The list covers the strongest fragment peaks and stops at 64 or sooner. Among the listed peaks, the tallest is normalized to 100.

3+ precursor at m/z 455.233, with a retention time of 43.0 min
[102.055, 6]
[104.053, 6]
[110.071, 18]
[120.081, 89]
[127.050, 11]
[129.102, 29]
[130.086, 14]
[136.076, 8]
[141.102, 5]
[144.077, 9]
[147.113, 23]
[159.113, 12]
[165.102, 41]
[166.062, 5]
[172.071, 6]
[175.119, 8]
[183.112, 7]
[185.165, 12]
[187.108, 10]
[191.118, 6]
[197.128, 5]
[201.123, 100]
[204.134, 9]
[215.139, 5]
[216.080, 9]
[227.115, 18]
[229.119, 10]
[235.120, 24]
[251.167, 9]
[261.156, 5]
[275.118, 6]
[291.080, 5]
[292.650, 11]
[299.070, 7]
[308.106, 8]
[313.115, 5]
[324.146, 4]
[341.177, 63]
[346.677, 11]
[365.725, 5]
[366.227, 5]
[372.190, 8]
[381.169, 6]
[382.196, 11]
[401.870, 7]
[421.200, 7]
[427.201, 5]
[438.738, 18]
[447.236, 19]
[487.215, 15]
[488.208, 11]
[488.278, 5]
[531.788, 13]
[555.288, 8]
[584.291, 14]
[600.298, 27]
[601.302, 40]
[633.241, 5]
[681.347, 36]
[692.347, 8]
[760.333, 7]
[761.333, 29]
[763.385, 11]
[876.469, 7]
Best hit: N[+0.9840]IC[+57.0215]VLAHVDHGK (secure, 98%)
Modified residues: deamidation on N1 and carbamidomethylation on C3 | Cleavages seen: 8 of 11 | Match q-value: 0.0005 | Residues whose order the peaks leave open: N1-I2, V8-H10
Fragment matches:
imm(H): 110.071
y1-18: 129.102
y1-17: 130.086
y1: 147.113
y2-17: 187.108
a2: 201.123
y2: 204.134
b2: 229.119
y6^2: 346.677
y7^2: 382.196
y8^2: 438.738
y9^2: 488.278
y5: 555.288
b5: 601.302
y6: 692.347
y7: 763.385
y8: 876.469

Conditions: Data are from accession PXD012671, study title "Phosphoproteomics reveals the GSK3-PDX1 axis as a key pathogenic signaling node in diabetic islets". Species listed for the study: Homo sapiens and Mus musculus. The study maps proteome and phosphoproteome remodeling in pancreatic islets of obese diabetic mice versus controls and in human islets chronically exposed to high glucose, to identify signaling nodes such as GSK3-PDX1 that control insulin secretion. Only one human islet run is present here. Sample details: material: pancreatic islets. Cleaved with trypsin. Note that the data were acquired on Q Exactive with HCD fragmentation.